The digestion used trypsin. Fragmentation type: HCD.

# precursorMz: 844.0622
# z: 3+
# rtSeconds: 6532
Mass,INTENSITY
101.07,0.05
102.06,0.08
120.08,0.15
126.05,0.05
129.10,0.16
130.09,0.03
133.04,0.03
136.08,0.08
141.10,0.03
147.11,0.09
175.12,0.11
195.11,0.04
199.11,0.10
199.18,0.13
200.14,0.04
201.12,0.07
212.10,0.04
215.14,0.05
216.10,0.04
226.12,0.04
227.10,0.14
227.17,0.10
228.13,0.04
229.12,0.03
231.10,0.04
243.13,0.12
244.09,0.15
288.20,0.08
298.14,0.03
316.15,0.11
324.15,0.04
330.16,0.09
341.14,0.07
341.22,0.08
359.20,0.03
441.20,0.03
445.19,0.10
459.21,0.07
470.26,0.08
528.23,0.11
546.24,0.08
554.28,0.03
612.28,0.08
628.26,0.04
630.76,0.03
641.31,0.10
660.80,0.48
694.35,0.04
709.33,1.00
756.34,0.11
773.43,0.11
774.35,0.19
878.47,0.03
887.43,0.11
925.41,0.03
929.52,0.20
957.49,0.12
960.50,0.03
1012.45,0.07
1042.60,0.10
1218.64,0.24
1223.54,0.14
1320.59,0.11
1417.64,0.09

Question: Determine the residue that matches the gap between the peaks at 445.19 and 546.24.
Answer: The spacing of 101.05 matches threonine (T), whose residue mass is 101.05.

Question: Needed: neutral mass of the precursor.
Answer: Applying (m/z − 1.00728) × 3 yields 2529.165 Da.

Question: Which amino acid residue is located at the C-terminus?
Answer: R = arginine.

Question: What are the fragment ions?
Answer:
175.12  y1
288.20  y2
925.41  y7
1012.45  y8
1223.54  y10
612.28  y10++
1320.59  y11
660.80  y11++
1417.64  y12
709.33  y12++
316.15  b3
445.19  b4
546.24  b5
774.35  b7
887.43  b8
298.14  b3-H2O
528.23  b5-H2O
641.31  b6-H2O
756.34  b7-H2O
195.11  PP internal
199.11  PE-CO internal
201.12  DI-CO internal
212.10  PN internal
215.14  TL internal
227.10  PE internal
229.12  DI internal
231.10  ET internal
243.13  IE internal
324.15  PEP internal
330.16  TLD internal
459.21  DIET internal
101.07  immonium Q
102.06  immonium E
133.04  immonium C(cam)
136.08  immonium Y

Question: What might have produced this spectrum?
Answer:
1. SDIETLDIPEPPPNSGYEC[Carbamidomethyl]QLR, near certain, 99%

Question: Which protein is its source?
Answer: Ubiquitin domain-containing protein 2 (UBTD2, Q8WUN7), residues 134 to 155.

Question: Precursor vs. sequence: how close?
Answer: A theoretical m/z of 844.0637 puts the error at -1.8 ppm.

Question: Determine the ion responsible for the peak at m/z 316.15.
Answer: The peak at m/z 316.15 is assigned to b3, which represents the first 3 residues (SDI), charge 1+.